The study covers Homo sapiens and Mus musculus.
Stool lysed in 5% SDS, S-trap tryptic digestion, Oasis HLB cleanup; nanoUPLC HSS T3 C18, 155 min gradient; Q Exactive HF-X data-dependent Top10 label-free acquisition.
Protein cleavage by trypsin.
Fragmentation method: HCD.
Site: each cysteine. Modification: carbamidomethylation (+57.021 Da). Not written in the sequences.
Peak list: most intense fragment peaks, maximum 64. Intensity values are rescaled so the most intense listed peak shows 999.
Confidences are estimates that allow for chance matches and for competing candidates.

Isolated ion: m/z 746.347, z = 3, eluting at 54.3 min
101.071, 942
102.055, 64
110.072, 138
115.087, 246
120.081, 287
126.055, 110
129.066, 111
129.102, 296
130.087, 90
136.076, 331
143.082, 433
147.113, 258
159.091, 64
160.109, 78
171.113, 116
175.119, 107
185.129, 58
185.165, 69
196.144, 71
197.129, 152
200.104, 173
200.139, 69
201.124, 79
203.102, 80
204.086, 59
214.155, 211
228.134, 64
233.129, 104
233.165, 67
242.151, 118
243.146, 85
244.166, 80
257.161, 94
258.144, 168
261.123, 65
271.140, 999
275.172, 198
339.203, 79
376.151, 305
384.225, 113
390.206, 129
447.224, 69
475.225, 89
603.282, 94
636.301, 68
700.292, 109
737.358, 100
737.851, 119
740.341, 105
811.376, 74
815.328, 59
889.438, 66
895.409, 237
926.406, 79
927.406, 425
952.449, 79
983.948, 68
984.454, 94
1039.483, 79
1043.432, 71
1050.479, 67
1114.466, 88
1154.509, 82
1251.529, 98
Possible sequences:
1. AAQLPYDVQHADIDYM(ox)DQK - 0.99
Theoretical neutral mass: 2236.0106 Da; Cleavages seen: 11 of 18; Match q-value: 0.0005; Species: Mus musculus; Measured neutral mass: 2236.019 Da
Ions assigned:
101.071, 942 (imm(Q))
102.055, 64 (?)
110.072, 138 (imm(H))
115.087, 246 (a2)
120.081, 287 (?)
126.055, 110 (?)
129.066, 111 (?)
129.102, 296 (y1-H2O)
130.087, 90 (y1-NH3)
136.076, 331 (imm(Y))
143.082, 433 (b2)
147.113, 258 (y1)
159.091, 64 (?)
160.109, 78 (?)
171.113, 116 (?)
175.119, 107 (?)
185.129, 58 (?)
185.165, 69 (?)
196.144, 71 (?)
197.129, 152 (?)
200.104, 173 (internal AQ)
200.139, 69 (internal VQ-CO)
201.124, 79 (?)
203.102, 80 (?)
204.086, 59 (?)
214.155, 211 (internal QL-CO)
228.134, 64 (internal VQ)
233.129, 104 (internal PY-CO)
233.165, 67 (?)
242.151, 118 (internal QL)
243.146, 85 (a3)
244.166, 80 (?)
257.161, 94 (y2-H2O)
258.144, 168 (y2-NH3)
261.123, 65 (internal PY)
271.140, 999 (b3)
275.172, 198 (y2)
339.203, 79 (internal QLP)
376.151, 305 (internal PYD)
384.225, 113 (b4)
390.206, 129 (y3)
447.224, 69 (?)
475.225, 89 (?)
603.282, 94 (internal PYDVQ)
636.301, 68 (y5-CH4SO)
700.292, 109 (y5)
737.358, 100 (?)
737.851, 119 (?)
740.341, 105 (p-H2O^3)
811.376, 74 (?)
815.328, 59 (y6)
889.438, 66 (?)
895.409, 237 (y15-CH4SO^2)
926.406, 79 (?)
927.406, 425 (y15^2)
952.449, 79 (?)
983.948, 68 (y16^2)
984.454, 94 (y16^2+i)
1039.483, 79 (?)
1043.432, 71 (y8)
1050.479, 67 (y9-CH4SO)
1114.466, 88 (y9)
1154.509, 82 (?)
1251.529, 98 (y10)